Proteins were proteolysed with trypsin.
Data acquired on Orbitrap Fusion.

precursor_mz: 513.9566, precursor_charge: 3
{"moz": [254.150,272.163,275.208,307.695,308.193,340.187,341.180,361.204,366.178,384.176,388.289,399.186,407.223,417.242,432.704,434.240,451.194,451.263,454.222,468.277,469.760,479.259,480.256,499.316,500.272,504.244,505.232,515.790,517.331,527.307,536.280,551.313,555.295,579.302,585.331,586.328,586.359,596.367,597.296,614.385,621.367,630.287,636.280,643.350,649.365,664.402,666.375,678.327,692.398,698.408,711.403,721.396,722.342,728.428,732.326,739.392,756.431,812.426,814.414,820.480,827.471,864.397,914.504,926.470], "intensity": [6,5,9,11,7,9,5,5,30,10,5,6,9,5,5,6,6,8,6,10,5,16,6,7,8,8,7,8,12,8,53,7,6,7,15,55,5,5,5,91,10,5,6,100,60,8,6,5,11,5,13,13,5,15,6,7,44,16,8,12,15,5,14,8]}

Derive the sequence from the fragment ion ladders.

For precursor m/z 513.9566 and charge 3+: neutral mass 1538.848 Da.

In the y series, reading runs from the C-terminus and begins at water plus a proton (19.018):
y2 275.208: +256.190 = a mass that would fit K + K
y3 388.289: +113.081 = L/I
y4 517.331: +129.042 = E
y5 614.385: +97.054 = P
y6 728.428: +114.043 = N
Spacing between the final y ion and MH+: 811.43 = unidentified residues

Beginning at a proton (1.007), read the b ions from the N-terminus:
b(n) 366.178: +365.171 = unidentified residues
b(n) 479.259: +113.081 = L/I
b(n) 536.280: +57.021 = G
b(n) 649.365: +113.085 = L/I
b(n) 812.426: +163.061 = Y
b(n) 926.470: +114.044 = N

From these steps alone: [365.171 Da]LGLYNPEL[256.190 Da]. L is written for L/I.

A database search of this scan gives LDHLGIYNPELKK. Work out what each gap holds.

Gap 365.171 -> LDH (365.170)
Gap 256.190 -> KK (256.190)
Peptide mass: 1538.846 Da (calculated).

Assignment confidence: secure, 99%
Peak identities:
y2 275.208
y3 388.289
y4 517.331
y5 614.385
y5++ 307.695
y6 728.428
b3 366.178
b4 479.259
b5 536.280
b6 649.365
b7 812.426
b8 926.470
y4-H2O 499.316
y5-H2O 596.367
y6-NH3 711.403
a4 451.263
a6 621.367
PEL internal 340.187
PELK internal 468.277
Probably co-isolated: LSALGPGGLSR, charge 2, m/z 514.29; its peaks: y6 586.328, y7 643.350, y8 756.431, y9 827.471, y10 914.504